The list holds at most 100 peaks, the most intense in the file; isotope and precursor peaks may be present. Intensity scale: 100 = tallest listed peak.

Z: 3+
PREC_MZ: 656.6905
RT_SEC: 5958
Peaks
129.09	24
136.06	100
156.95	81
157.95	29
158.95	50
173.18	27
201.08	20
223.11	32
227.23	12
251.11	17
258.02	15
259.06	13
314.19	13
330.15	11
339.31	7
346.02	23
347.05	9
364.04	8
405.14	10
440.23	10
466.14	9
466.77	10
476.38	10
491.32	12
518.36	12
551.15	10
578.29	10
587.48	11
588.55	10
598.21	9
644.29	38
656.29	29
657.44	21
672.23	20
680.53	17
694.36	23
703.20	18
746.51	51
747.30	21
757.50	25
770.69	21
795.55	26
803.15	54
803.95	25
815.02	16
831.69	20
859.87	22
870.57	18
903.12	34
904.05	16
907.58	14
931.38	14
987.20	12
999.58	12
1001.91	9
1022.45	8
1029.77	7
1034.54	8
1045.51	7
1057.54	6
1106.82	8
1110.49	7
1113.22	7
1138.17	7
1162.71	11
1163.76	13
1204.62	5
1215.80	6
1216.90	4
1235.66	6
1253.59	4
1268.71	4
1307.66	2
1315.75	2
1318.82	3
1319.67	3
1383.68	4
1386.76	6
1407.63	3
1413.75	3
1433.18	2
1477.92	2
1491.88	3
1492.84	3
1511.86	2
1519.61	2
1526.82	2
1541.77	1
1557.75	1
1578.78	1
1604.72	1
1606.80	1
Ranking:
1) YSILSELYELIGFHRK (0.99)
Formula: C93H142N22O25; Theoretical neutral mass: 1967.0516 Da; Error: -1.0 ppm; Protein: Trafficking protein particle complex subunit 9 (Trappc9, Q3U0M1); Protein's organism: Mus musculus; Order not shown by the fragments: E6-L7, H14-K16
Peak assignments: y1-H2O = 129.09; imm Y = 136.06; a2 = 223.11; b2 = 251.11; b3 = 364.04; y3 = 440.23; b8-H2O++ = 476.38; y8-H2O++ = 491.32; y4 = 587.48; y5 = 644.29; y11++ = 703.20; y12++ = 746.51; y6 = 757.50; y13++ = 803.15; y14++ = 859.87; y7 = 870.57; y15++ = 903.12; y8 = 999.58; y9 = 1162.71; y11-H2O = 1386.76; y12 = 1491.88; y12 isotope = 1492.84

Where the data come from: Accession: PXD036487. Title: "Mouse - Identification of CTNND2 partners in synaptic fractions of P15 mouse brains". Material from Mus musculus was analysed. Conditions of this sample: strain: Swiss; material: brain synaptic membrane fraction; time: postnatal day 15. For digestion, trypsin was used. Instrument: Orbitrap Fusion, HCD. Low-resolution MS/MS; allow 0.5 m/z on fragment masses.